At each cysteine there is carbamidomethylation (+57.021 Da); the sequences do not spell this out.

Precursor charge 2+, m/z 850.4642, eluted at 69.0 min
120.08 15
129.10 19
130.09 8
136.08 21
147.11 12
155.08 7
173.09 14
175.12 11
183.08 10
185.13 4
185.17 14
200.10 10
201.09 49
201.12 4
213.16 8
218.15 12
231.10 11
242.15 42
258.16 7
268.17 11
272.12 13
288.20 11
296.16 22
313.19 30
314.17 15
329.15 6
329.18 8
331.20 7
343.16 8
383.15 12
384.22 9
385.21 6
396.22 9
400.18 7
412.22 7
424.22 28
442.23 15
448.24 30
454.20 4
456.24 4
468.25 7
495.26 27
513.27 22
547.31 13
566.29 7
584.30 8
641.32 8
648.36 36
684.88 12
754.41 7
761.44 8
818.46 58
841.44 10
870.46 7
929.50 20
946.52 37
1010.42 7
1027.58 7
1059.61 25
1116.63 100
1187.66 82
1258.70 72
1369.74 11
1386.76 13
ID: EALQAAGLQGITVTEAK
Conf.: 0.99
Chemical formula: C73H126N20O26; Mass error: -0.8 ppm; Bond coverage: 14 of 16; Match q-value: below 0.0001; Neutral mass: 1698.914 Da
Annotation:
y(11): 1116.63
y(12): 1187.66
y(13): 1258.70
y(8): 818.46
b(2): 201.09
int(LQ): 242.15
y(9): 946.52
y(6): 648.36
int(ALQ): 313.19
y(4): 448.24
b(4)-H2O: 424.22
b(5)-H2O: 495.26
y(10): 1059.61
b(5): 513.27
b(3)-H2O: 296.16
y(9)-NH3: 929.50
y(1)-H2O: 129.10
b(4): 442.23
b(3): 314.17
a(2): 173.09
y(5): 547.31
y(14): 1386.76
y(2): 218.15
y(14)-H2O++: 684.88
y(1): 147.11
y(14)-NH3: 1369.74
int(TE): 231.10
int(QA): 200.10
b(2)-H2O: 183.08
int(ALQA): 384.22
b(6): 584.30
b(7): 641.32
y(7): 761.44
y(1)-NH3: 130.09
y(3)-H2O: 329.18
b(8): 754.41
b(6)-H2O: 566.29
int(AL): 185.13
y(2)-NH3: 201.12

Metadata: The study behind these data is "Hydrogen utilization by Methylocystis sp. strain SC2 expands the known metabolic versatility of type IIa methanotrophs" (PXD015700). Sample from Methylocystis hydrogenophila. Experimental condition: strain: SC2; material: cells. Protease: trypsin. Spectra from Q Exactive.